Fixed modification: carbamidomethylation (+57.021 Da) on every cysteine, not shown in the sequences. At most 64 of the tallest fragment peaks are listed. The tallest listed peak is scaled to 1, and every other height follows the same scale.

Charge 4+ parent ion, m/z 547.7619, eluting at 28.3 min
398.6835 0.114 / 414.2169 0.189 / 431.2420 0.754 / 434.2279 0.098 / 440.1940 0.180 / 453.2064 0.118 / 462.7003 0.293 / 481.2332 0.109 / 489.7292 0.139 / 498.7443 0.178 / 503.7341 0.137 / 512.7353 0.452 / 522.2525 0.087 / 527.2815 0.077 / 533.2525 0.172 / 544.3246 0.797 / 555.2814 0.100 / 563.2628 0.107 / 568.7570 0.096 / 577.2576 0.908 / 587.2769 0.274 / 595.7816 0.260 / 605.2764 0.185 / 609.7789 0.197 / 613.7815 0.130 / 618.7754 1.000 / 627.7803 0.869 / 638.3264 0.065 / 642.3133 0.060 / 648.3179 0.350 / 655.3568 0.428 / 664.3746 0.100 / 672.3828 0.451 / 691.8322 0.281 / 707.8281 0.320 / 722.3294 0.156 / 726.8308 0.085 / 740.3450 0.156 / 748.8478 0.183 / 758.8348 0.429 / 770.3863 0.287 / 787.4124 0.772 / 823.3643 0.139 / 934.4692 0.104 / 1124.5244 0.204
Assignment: HSGRPGGM(+15.99)T(+27.99)VETFDQLQQR, 0.15; else (+27.99)-HSGRPGGM(+15.99)TVETFDQLQQR, 0.05; else HS(+27.99)GRPGGM(+15.99)TVETFDQLQQR, 0.05; else (+27.99)-HSGRP(+15.99)GGMTVETFDQLQQR, 0.05
The site of the modification is ambiguous.
Neutral mass: 2187.018 Da
Fragment assignments, assuming the first:
398.6835: b8(2+)
414.2169: y3-NH3
431.2420: y3
503.7341: b10-H2O(2+)
512.7353: b10(2+)
544.3246: y4
568.7570: b11-NH3(2+)
577.2576: b11(2+)
618.7754: b12-H2O(2+)
627.7803: b12(2+)
655.3568: y5-NH3
672.3828: y5
758.8348: b14(2+)
770.3863: y6-NH3
787.4124: y6
934.4692: y7

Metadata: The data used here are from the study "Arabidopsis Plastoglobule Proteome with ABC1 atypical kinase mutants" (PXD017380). The sample material stems from Arabidopsis thaliana. Digestion enzyme: trypsin. Data acquired on Q Exactive.